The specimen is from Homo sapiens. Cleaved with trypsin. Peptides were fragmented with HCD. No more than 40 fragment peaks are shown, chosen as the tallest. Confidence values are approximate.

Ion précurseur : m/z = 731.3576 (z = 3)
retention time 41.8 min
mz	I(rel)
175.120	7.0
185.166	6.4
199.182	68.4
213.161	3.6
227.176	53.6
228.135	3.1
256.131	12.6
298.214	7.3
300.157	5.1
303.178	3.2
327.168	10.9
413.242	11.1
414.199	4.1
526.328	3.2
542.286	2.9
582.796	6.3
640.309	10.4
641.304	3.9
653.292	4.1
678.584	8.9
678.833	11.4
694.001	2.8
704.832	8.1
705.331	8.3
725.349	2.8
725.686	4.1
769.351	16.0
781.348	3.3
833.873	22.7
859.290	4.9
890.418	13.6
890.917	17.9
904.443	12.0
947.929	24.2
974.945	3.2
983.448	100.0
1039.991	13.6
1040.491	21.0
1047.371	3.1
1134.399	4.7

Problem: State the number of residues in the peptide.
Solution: It contains 18 residues.

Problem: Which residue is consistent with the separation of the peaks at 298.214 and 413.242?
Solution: Taking the difference yields 115.028, in agreement with aspartate (D), residue mass 115.027.

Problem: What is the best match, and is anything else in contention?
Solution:
- ILADLEEEN(deam)RNLQAEYDR	fairly high
- ILADLEEENRN(deam)LQAEYDR	very low

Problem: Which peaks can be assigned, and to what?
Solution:
175.120: y1+
199.182: a2+
227.176: b2+
228.135: internal NL
298.214: b3+
300.157: internal LAD
413.242: b4+
526.328: b5+
582.796: y9++
640.309: y10++
641.304: b11-NH3++
653.292: y5+
704.832: y11++
705.331: y11++ iso1
725.349: prec-H2O+++
725.686: prec-NH3+++
769.351: y12++
781.348: y6+
833.873: y13++
890.418: y14++
890.917: y14++ iso1
947.929: y15++
983.448: y16++
1039.991: y17++
1040.491: y17++ iso1

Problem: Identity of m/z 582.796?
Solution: The identity of the m/z 582.796 peak is y9++: the last 9 residues (RNLQAEYDR), charge 2+.

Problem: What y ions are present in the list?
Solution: y1, y5, y6, y9, y10, y11, y12, y13, y14, y15, y16 and y17.